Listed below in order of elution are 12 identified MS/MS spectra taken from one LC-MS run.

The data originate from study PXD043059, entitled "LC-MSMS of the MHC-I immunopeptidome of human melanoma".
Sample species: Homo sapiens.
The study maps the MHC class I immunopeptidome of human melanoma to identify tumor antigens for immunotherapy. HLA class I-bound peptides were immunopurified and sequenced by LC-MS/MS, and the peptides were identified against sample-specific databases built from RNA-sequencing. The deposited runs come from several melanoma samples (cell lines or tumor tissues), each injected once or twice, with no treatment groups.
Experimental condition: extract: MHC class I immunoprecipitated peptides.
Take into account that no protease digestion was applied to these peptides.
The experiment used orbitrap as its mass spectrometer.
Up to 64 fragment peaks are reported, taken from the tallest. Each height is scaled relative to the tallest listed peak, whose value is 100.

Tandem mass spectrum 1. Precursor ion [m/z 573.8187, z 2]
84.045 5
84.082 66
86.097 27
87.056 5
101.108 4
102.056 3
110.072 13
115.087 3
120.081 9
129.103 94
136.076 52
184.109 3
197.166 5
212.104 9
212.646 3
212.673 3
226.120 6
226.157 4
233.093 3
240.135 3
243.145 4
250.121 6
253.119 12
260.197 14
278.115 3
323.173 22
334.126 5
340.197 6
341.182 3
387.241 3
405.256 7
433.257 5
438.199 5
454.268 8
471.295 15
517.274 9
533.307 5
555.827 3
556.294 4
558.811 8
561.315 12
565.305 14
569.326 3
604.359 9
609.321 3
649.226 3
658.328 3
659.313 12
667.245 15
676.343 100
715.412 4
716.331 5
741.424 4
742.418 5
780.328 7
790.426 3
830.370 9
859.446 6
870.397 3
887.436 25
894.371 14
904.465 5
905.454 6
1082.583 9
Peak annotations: 260.197 y2 +KI; 471.295 y4 +PN; 433.257 b3 +RYI; 561.315 b4 +Q; 676.343 b5 +D; 887.436 b7 +PN; 454.268 y4-NH3; 658.328 b5-H2O; 659.313 b5-NH3; 859.446 a7; 565.305 parent-NH3++; 340.197 int PNK; 84.045 immonium Q-NH3; 84.082 immonium K-NH3; 86.097 immonium L/I; 87.056 immonium N; 101.108 immonium K; 136.076 immonium Y
Proposed peptides:
  RYIQDPNKI | very high
Explained intensity: 51%; Cleavages seen: 4 of 8; From protein: DNA damage-induced apoptosis suppressor protein (DDIAS, Q8IXT1)

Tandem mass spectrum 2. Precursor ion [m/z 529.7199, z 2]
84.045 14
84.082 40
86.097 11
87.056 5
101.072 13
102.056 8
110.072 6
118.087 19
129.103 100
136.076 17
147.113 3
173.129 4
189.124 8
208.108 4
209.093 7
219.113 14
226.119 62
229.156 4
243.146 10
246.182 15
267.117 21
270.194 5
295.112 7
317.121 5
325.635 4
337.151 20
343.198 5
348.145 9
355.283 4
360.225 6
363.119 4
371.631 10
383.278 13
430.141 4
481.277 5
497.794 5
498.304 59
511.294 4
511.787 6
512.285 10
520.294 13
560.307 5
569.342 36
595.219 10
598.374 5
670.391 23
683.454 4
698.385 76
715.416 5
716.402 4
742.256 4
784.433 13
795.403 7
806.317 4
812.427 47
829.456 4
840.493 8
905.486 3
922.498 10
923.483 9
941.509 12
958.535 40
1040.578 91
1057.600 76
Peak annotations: 118.087 y1 +V; 189.124 y2 +A; 295.112 b2 +YM; 595.219 b5 +ENG; 742.256 b6 +M[Oxidation]; 806.317 b7-CH4SO; 267.117 a2; 84.045 immonium E-H2O; 87.056 immonium N; 101.072 immonium Q; 102.056 immonium E; 136.076 immonium Y
Proposed peptides:
  YMENGM[Oxidation]QAV | high
Explained intensity: 12%; Cleavages seen: 5 of 8; From protein: E3 SUMO-protein ligase CBX4 (CBX4, O00257)
Further peaks fit a co-eluting peptide: RLLDAENKV (2+), giving 246.182 y2; 270.194 b2; 360.225 y3; 383.278 b3; 498.304 b4; 560.307 y5; 569.342 b5; 698.385 b6; 812.427 b7

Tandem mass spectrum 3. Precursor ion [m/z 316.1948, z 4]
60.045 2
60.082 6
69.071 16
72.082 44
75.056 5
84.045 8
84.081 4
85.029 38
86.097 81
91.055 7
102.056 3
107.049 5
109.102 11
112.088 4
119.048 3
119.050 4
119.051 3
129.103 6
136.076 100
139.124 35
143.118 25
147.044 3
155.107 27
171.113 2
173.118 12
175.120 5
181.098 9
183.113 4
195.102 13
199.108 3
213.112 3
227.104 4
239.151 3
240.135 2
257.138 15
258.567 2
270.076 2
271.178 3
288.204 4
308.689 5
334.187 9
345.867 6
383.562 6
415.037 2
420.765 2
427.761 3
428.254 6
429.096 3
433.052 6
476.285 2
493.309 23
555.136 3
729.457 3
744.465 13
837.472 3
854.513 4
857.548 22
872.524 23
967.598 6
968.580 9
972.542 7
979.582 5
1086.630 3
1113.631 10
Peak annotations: 288.204 y2 +RL; 729.457 y5 +RWV; 857.548 y6 +K; 493.309 y7++ +Q; 383.562 y8+++ +Y; 271.178 y2-NH3; 420.765 y6-NH3++; 968.580 y7-NH3; 1113.631 b8-NH3; 72.082 immonium V; 84.045 immonium Q-NH3; 84.081 immonium K-NH3; 86.097 immonium L/I; 112.088 immonium R-NH3; 136.076 immonium Y
Proposed peptides:
  IYQKRWVRL | very high
Explained intensity: 45%; Cleavages seen: 5 of 8; From protein: Arf-GAP with Rho-GAP domain, ANK repeat and PH domain-containing protein 1 (ARAP1, Q96P48)

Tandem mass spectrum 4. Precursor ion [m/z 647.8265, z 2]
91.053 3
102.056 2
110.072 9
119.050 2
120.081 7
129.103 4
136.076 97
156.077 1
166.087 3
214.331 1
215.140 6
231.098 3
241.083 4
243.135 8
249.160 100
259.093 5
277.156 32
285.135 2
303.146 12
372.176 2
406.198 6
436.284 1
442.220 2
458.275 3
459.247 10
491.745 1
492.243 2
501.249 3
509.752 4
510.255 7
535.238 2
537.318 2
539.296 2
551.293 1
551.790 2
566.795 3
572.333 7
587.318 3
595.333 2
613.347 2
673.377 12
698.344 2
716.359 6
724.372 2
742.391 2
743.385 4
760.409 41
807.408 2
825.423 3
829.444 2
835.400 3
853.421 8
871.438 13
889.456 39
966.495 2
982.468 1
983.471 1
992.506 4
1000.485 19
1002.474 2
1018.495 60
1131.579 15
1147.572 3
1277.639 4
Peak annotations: 166.087 y1 +F; 303.146 y2 +H; 459.247 y3 +R; 572.333 y4 +I; 673.377 y5 +T; 760.409 y6 +S; 889.456 y7 +E; 1018.495 y8 +E; 509.752 y8++; 1131.579 y9 +L; 277.156 b2 +YL; 406.198 b3 +E; 535.238 b4 +E; 992.506 b8; 285.135 y2-H2O; 442.220 y3-NH3; 743.385 y6-NH3; 871.438 y7-H2O; 1000.485 y8-H2O; 249.160 a2; 215.140 int TI; 231.098 int EE-CO; 241.083 int EE-H2O; 243.135 int LE; 259.093 int EE; 372.176 int LEE; 458.275 int STIR; 102.056 immonium E; 110.072 immonium H; 120.081 immonium F; 136.076 immonium Y
Proposed peptides:
  YLEESTIRHF | very high
Explained intensity: 86%; Cleavages seen: 9 of 9; From protein: Angiomotin-like protein 1 (AMOTL1, Q8IY63)

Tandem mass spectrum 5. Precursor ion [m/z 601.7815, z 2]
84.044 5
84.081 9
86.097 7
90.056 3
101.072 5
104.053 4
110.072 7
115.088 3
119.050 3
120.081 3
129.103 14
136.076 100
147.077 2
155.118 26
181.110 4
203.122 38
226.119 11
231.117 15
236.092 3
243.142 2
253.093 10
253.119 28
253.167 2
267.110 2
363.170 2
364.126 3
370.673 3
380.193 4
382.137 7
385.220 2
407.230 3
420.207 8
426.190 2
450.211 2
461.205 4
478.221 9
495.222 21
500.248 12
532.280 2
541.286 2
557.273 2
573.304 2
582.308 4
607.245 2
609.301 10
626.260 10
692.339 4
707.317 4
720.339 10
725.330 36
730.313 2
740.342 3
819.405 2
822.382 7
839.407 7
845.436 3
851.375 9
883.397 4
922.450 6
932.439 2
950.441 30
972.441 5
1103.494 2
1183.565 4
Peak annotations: 90.056 y1 +A; 253.119 y2 +Y; 730.313 y6; 972.441 y8 +LE; 1103.494 y9 +M; 231.117 b2 +VM; 725.330 b6; 363.170 b6++; 822.382 b7 +P; 950.441 b8 +Q; 461.205 y4-NH3; 707.317 b6-H2O; 932.439 b8-H2O; 203.122 a2; 922.450 a8; 226.119 int PQ; 253.093 int HD; 267.110 int EH; 364.126 int EHD-H2O; 380.193 int LEH; 382.137 int EHD; 495.222 int LEHD; 84.044 immonium E-H2O; 86.097 immonium L/I; 101.072 immonium Q; 104.053 immonium M; 110.072 immonium H; 136.076 immonium Y
Proposed peptides:
  VMLEHDPQYA | very high
Explained intensity: 66%; Cleavages seen: 7 of 9; From protein: Eukaryotic translation initiation factor 5B (EIF5B, O60841)

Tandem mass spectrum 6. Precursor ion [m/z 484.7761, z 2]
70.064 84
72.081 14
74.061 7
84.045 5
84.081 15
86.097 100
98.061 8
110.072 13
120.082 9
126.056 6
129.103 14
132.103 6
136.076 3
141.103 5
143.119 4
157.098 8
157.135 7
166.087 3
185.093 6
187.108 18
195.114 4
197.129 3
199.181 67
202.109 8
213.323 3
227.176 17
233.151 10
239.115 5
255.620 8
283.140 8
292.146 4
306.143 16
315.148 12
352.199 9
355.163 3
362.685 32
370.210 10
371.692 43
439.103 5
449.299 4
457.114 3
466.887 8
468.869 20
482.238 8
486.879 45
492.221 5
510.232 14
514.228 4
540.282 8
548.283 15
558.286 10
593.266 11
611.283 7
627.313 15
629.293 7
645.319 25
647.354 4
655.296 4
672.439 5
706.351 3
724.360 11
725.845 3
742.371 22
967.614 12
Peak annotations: 132.103 y1 +I; 233.151 y2 +T; 370.210 y3 +H; 558.286 y5 +ST; 645.319 y6 +S; 742.371 y7 +P; 371.692 y7++; 227.176 b2 +LL; 352.199 y3-H2O; 540.282 y5-H2O; 627.313 y6-H2O; 724.360 y7-H2O; 362.685 y7-H2O++; 199.181 a2; 157.098 int PS-CO; 185.093 int PS; 239.115 int TH; 510.232 int PSSTH; 611.283 int PSSTHT; 70.064 immonium P; 74.061 immonium T; 86.097 immonium L/I; 110.072 immonium H
Proposed peptides:
  LLPSSTHTI | very high
Explained intensity: 60%; Cleavages seen: 6 of 8; From protein: F-box only protein 7 (FBXO7, Q9Y3I1)

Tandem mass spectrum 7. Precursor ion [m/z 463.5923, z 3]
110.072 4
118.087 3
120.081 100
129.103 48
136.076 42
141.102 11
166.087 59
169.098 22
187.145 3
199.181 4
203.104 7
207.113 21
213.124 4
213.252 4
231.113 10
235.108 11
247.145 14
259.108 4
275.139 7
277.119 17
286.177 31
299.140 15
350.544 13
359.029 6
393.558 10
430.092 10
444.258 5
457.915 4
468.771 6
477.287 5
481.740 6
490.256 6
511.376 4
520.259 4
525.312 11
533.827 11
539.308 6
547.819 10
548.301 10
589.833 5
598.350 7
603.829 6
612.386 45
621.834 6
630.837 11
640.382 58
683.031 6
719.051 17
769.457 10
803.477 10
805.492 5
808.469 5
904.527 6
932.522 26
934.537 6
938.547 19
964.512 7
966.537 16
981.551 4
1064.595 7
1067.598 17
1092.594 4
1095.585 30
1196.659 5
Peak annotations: 166.087 y1 +F; 805.492 y6; 934.537 y7 +E; 630.837 y9++ +YY; 981.551 b7; 547.819 b8++ +L; 277.119 y2-H2O; 621.834 y9-H2O++; 275.139 b2-NH3; 539.308 b8-NH3++; 603.829 b9-NH3++; 457.915 parent-NH3+++; 120.081 immonium F; 136.076 immonium Y
Proposed peptides:
  KYYEKRLLEF | very high
Explained intensity: 31%; Cleavages seen: 6 of 9; From protein: Cyclin-H (CCNH, P51946)

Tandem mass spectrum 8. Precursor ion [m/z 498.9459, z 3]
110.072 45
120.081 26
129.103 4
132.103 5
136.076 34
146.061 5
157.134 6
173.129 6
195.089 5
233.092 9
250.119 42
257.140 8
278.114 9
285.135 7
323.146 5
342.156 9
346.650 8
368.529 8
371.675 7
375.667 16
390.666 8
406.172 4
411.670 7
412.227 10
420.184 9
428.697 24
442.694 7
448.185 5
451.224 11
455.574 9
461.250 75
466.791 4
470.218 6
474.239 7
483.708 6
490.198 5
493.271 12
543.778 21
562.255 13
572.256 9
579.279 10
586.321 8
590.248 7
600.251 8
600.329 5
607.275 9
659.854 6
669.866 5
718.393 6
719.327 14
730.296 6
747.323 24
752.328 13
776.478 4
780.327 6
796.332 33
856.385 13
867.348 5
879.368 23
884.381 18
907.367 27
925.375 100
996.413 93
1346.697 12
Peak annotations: 132.103 y1 +I; 776.478 y6; 466.791 y7++ +R; 669.866 y10++ +YNE; 474.239 b7++; 543.778 b8-NH3++; 600.329 b9-NH3++; 1346.697 b10-NH3; 493.271 parent-NH3+++; 120.081 immonium F; 136.076 immonium Y
Proposed peptides:
  RYNERLDRLFI | high
Explained intensity: 14%; Cleavages seen: 5 of 10; From protein: Zinc finger SWIM domain-containing protein 3 (ZSWIM3, Q96MP5)

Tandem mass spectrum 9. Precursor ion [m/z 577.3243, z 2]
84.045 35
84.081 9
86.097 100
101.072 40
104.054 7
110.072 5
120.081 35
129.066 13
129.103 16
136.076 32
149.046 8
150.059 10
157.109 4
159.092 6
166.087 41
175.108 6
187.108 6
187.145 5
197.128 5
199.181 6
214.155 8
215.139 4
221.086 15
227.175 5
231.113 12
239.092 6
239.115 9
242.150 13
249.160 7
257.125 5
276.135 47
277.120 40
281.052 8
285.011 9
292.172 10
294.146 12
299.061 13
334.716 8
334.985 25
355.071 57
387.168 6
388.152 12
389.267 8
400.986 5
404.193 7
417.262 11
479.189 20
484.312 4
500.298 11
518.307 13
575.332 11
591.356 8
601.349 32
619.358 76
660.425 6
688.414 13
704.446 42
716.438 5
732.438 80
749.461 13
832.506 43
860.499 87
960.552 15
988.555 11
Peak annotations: 166.087 y1 +F; 294.146 y2 +Q; 417.262 b3 +RFL; 518.307 b4 +T; 619.358 b5 +T; 732.438 b6 +L; 860.499 b7 +Q; 988.555 b8 +Q; 276.135 y2-H2O; 277.120 y2-NH3; 404.193 y3-H2O; 500.298 b4-H2O; 601.349 b5-H2O; 389.267 a3; 704.446 a6; 832.506 a7; 187.145 int LT-CO; 197.128 int LT-H2O; 214.155 int LQ-CO; 215.139 int LT; 242.150 int LQ; 257.125 int QQ; 84.045 immonium Q-NH3; 86.097 immonium L/I; 101.072 immonium Q; 120.081 immonium F
Proposed peptides:
  RFLTTLQQF | very high
Explained intensity: 65%; Cleavages seen: 6 of 8

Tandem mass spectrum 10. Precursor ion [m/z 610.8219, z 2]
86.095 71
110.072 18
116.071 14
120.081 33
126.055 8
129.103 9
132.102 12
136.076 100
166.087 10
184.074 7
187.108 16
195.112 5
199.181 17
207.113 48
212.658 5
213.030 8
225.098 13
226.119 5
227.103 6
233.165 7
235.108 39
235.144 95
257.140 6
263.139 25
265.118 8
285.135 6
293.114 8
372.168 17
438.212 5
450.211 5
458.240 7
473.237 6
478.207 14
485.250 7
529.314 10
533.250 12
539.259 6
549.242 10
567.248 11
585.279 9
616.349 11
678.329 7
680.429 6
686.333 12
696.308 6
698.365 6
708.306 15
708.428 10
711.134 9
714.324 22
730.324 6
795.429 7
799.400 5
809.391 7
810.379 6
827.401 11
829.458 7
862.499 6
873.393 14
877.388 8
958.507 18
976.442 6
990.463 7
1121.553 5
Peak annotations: 132.102 y1 +L; 529.314 y4 +HFL; 616.349 y5 +S; 829.458 y7 +NV; 958.507 y8 +E; 1121.553 y9 +Y; 263.139 b2 +VY; 976.442 b8; 235.144 a2; 187.108 int VS; 225.098 int SH; 257.140 int HF-CO; 265.118 int YE-CO; 285.135 int HF; 293.114 int YE; 372.168 int SHF; 438.212 int NVSH; 485.250 int SHFL; 86.095 immonium L/I; 110.072 immonium H; 120.081 immonium F; 136.076 immonium Y
Proposed peptides:
  VYENVSHFLL | very high
Explained intensity: 53%; Cleavages seen: 7 of 9; From protein: Solute carrier family 25 member 32 (SLC25A32, Q9H2D1)

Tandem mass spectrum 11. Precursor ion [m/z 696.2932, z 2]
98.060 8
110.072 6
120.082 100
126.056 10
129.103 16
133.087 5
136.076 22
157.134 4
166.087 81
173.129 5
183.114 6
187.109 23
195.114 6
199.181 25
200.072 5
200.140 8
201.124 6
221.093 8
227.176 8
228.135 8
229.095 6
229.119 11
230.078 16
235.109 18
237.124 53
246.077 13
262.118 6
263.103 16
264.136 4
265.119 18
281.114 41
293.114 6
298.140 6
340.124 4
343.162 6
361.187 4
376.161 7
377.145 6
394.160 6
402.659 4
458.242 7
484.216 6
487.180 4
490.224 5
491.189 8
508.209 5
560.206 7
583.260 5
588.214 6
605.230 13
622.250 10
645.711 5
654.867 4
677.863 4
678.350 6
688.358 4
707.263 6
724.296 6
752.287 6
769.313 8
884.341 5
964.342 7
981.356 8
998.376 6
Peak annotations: 166.087 y1 +F; 281.114 y2 +D; 265.119 b2 +TY; 394.160 b3 +E; 508.209 b4 +N; 622.250 b5 +N; 769.313 b6 +F; 884.341 b7 +D; 998.376 b8 +N; 263.103 y2-H2O; 490.224 y4-H2O; 605.230 b5-NH3; 752.287 b6-NH3; 981.356 b8-NH3; 237.124 a2; 200.140 int NL-CO; 201.124 int LD-CO; 228.135 int NL; 229.095 int NN; 229.119 int LD; 230.078 int DN; 262.118 int NF; 293.114 int YE; 343.162 int DNL; 376.161 int NNF; 377.145 int NFD; 491.189 int NNFD; 120.082 immonium F; 136.076 immonium Y
Proposed peptides:
  TYENNFDNLDF | very high
Explained intensity: 65%; Cleavages seen: 9 of 10; From protein: Cyclic AMP-dependent transcription factor ATF-6 alpha (ATF6, P18850)

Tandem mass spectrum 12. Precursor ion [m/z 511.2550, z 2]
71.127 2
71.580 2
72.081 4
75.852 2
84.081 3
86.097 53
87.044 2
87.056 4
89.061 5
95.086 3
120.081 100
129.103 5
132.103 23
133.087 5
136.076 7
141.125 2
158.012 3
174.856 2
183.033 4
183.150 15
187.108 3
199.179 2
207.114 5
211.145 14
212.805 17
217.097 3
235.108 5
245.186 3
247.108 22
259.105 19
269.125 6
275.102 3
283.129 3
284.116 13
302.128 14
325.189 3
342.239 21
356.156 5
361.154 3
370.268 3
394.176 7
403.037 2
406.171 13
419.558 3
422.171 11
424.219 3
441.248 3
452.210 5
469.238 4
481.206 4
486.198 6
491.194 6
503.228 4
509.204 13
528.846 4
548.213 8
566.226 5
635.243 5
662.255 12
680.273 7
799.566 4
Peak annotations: 132.103 y1 +L; 245.186 y2 +L; 342.239 y3 +P; 275.102 b2 +[Gln->pyro-Glu]-QY; 422.171 b3 +F; 509.204 b4 +S; 566.226 b5 +G; 680.273 b6 +N; 491.194 b4-H2O; 548.213 b5-H2O; 662.255 b6-H2O; 247.108 a2; 394.176 a3; 481.206 a4; 183.150 int PL-CO; 207.114 int FS-CO; 211.145 int PL; 217.097 int FS-H2O; 235.108 int FS; 259.105 int SGN; 269.125 int GNP; 325.189 int NPL; 356.156 int SGNP; 406.171 int FSGN; 86.097 immonium L/I; 87.056 immonium N; 120.081 immonium F; 136.076 immonium Y
Proposed peptides:
  [Gln->pyro-Glu]-QYFSGNPLL | very high
Explained intensity: 74%; Cleavages seen: 7 of 8; From protein: Homeobox protein Hox-C11 (HOXC11, O43248)